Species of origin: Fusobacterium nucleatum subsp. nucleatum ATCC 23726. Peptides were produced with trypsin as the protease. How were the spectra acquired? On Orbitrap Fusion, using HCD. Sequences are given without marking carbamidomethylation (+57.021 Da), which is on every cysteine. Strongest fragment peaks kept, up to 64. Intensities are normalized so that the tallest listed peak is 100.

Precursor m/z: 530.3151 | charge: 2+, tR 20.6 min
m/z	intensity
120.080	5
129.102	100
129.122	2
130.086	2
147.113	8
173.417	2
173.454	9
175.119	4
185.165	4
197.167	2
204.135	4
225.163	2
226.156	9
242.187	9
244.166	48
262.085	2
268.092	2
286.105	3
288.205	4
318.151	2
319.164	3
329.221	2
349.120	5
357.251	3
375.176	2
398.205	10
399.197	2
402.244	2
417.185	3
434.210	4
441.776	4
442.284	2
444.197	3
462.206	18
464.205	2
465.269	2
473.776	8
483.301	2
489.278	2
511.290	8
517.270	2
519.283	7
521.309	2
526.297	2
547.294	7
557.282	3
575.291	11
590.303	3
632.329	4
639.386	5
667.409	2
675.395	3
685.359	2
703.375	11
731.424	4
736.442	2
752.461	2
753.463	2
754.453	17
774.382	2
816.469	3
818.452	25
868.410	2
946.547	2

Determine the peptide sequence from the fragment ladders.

Converting the precursor at m/z 530.3151 (2+) to neutral mass gives 1058.616 Da.

y-ion ladder, read starting at the C-terminus, from H2O plus a proton (19.018):
y1 147.113: +128.095 = K
y2 244.166: +97.053 = P
y3 357.251: +113.085 = L/I
y? 731.424: +374.173 = a gap of unknown composition
y? 818.452: +87.028 = S
y? 946.547: +128.095 = K
Intact peptide (MH+) less the final y ion: 113.08 = L/I

b series, N-terminal residue first, counted from a proton (1.007):
b2 242.187: +241.180 = possibly K + L/I
b3 329.221: +87.034 = S
b? 590.303: +261.082 = possibly C(+57.02) + T, or M(+15.99) + N
b? 703.375: +113.072 = L/I
b? 816.469: +113.094 = L/I
Interval from the last b ion to the full peptide (MH+ less H2O): 225.14 = possibly K + P

What the steps support is LKS[261.082 Da]LLPK; they leave the rest open. Each L may be isoleucine.

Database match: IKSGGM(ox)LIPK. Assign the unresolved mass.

261.082 Da is GGM(ox), whose residues add up to 261.078.
Peptide mass: 1058.616 Da (calculated).

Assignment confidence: firm
Fragment assignments: 129.102 y1-H2O+, 130.086 y1-NH3+, 147.113 y1+, 225.163 b2-NH3+, 226.156 y2-H2O+, 242.187 b2+, 244.166 y2+, 262.085 int(GGM(ox)), 318.151 int(GM(ox)L), 329.221 b3+, 349.120 int(SGGM(ox)), 357.251 y3+, 441.776 y9-CH4SO++, 465.269 y9-NH3++, 473.776 y9++, 521.309 prec-H2O++, 526.297 b6-CH4SO+, 590.303 b6+, 639.386 b7-CH4SO+, 703.375 b7+, 731.424 y7+, 754.453 y8-CH4SO+, 816.469 b8+, 818.452 y8+, 946.547 y9+